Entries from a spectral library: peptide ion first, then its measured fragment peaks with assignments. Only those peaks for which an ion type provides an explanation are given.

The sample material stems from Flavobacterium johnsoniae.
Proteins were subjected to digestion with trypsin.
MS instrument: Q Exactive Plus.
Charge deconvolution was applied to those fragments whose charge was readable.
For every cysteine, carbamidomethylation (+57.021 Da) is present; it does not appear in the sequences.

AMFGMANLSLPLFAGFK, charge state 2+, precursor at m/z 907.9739
129.102=13 = y1-H2O
147.112=11 = y1
183.149=19 = int. LP-CO
211.144=14 = int. LP
219.113=7 = int. FA
351.204=18 = y3
422.239=15 = y4
569.308=24 = y5
779.446=100 = y7
979.558=62 = y9
1092.646=8 = y10
1206.676=11 = y11
1277.727=10 = y12
Conf.: very strong, 99%